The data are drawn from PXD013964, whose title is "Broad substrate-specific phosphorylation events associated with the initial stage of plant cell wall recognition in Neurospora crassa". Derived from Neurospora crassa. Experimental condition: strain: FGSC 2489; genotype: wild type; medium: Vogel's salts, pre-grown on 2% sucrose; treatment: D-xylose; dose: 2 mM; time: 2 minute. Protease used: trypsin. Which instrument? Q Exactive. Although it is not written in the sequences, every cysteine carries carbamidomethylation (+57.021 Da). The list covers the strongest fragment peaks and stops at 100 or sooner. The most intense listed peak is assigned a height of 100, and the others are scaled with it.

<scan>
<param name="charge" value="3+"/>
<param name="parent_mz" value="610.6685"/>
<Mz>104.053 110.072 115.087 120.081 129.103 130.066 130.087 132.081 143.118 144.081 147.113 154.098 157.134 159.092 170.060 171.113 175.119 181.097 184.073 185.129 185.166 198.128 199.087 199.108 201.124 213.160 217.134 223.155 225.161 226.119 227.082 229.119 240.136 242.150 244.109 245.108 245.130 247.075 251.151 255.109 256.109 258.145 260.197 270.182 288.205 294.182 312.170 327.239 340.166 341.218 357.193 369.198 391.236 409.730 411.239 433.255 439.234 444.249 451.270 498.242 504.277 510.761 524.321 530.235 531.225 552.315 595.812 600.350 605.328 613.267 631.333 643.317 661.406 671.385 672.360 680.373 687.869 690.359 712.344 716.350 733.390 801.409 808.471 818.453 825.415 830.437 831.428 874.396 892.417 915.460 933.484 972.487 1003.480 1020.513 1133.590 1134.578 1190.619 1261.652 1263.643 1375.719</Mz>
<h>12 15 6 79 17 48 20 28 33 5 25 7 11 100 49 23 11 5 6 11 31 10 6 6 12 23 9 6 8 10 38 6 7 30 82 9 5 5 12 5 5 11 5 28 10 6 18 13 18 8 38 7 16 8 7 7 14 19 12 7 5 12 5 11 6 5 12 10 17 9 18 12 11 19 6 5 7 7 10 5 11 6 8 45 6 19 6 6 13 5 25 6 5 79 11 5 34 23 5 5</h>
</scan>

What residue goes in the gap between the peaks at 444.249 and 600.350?
A difference of 156.101 is observed; it matches arginine (R), residue mass 156.101.

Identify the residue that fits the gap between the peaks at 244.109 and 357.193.
Measured gap 113.084 versus residue mass 113.084: a match to leucine or isoleucine (L/I).

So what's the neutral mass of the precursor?
Taking the proton mass 1.00728 off the m/z and then multiplying by 3 gives 1828.984 Da.

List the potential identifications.
1. WGLVLAGISDFARPAEK (0.99)

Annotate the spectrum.
120.081 (F immonium), 129.103 (y1-H2O), 130.066 (y2-NH3^2), 130.087 (y1-NH3), 143.118 (internal-GL-CO), 147.113 (y1), 157.134 (internal-LA-CO), 159.092 (W immonium), 171.113 (internal-GL), 185.129 (internal-LA), 185.166 (internal-LV-CO), 201.124 (internal-IS), 213.160 (internal-LV), 242.150 (internal-LAG), 244.109 (b2), 258.145 (y2-H2O), 270.182 (internal-GLV), 341.218 (internal-VLAG), 357.193 (b3), 409.730 (y7^2), 444.249 (y4), 510.761 (y9^2), 595.812 (y11^2), 600.350 (y5), 631.333 (y12^2), 671.385 (y6), 687.869 (y13^2), 818.453 (y7), 915.460 (y8-H2O), 933.484 (y8), 1003.480 (y9-NH3), 1020.513 (y9), 1133.590 (y10), 1190.619 (y11), 1261.652 (y12)

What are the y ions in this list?
y1, y4, y5, y6, y7, y8, y9, y10, y11, y12 and y13.

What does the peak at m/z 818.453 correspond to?
Peak at m/z 818.453, assigned y7: the last 7 residues (FARPAEK), charge 1+.

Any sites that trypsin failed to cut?
It has none.